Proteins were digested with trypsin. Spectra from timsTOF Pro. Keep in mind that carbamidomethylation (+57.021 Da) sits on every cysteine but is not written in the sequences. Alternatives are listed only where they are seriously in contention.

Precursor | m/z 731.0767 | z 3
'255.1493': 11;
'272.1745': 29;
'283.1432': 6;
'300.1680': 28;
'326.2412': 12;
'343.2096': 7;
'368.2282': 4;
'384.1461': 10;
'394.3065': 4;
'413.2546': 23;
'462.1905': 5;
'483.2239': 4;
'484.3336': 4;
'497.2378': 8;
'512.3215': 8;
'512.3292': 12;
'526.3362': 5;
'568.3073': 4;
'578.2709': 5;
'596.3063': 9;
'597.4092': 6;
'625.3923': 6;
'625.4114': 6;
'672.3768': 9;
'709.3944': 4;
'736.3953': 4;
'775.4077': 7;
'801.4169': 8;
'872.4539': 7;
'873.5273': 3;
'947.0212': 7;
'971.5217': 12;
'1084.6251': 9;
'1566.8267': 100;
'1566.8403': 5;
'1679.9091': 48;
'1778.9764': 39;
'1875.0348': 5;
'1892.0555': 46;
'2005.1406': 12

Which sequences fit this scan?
{"WLLVLPNGDVLVAESNKPAR": "near certain, 99%"}

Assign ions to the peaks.
343.21 is y3, 672.38 is y6, 801.42 is y7, 872.45 is y8, 971.52 is y9, 1084.63 is y10, 1566.83 is y15, 1679.91 is y16, 1778.98 is y17, 1892.06 is y18, 2005.14 is y19, 300.17 is b2, 413.25 is b3, 512.32 is b4, 625.41 is b5, 775.41 is y15-NH3²⁺, 1875.03 is y18-NH3, 272.17 is a2, 597.41 is a5, 326.24 is internal LLV, 596.31 is internal PNGDVL

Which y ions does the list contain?
y3, y6, y7, y8, y9, y10, y15, y16, y17, y18 and y19.

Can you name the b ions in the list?
b2, b3, b4 and b5.